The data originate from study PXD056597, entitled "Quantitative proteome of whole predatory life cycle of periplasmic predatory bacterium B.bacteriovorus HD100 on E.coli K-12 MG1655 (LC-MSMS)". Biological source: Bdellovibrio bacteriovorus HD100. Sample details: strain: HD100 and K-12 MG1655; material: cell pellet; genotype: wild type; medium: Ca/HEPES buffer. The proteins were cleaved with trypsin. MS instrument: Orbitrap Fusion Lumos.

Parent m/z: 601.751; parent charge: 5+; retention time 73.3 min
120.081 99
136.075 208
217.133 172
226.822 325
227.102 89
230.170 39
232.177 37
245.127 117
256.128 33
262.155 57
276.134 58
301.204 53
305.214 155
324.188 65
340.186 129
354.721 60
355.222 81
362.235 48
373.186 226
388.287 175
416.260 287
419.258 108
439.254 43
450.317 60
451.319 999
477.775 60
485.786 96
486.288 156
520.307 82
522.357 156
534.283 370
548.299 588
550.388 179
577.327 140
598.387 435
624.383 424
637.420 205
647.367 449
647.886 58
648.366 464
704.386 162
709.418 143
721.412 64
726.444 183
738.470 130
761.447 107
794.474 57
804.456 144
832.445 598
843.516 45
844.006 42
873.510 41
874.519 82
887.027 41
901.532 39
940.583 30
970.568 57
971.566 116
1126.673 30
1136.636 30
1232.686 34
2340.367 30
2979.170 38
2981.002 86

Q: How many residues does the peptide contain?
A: Length: 19 residues.

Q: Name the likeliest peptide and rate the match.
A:
1. (+304.21)-NEVPAK(+304.21)PELVSPAYYTSVK(+304.21) [99%]

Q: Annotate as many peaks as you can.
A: y1 451.319 | b2 548.299 | b3 647.367 | b6++ 624.383 | Imm-Y 136.075 | y3 637.420 | y2 550.388 | intact tag 305.214 | y4 738.470 | internal-PEL 340.186 | b1 419.258 | a2 520.307 | b10++ 843.516 | internal-PELV 439.254 | b11++ 887.027 | y5 901.532 | y8 1232.686 | internal-SPA 256.128 | internal-PAK(+304.21)PEL 940.583 | y16-H2O 2340.367
Another precursor seems to contribute: (+304.21)-GGDLGQPFQFK(+304.21) [z=3] - b3 534.283 | y2 598.387 | b5 704.386 | y3 726.444 | b6 832.445 | y4 873.510 | y5 970.568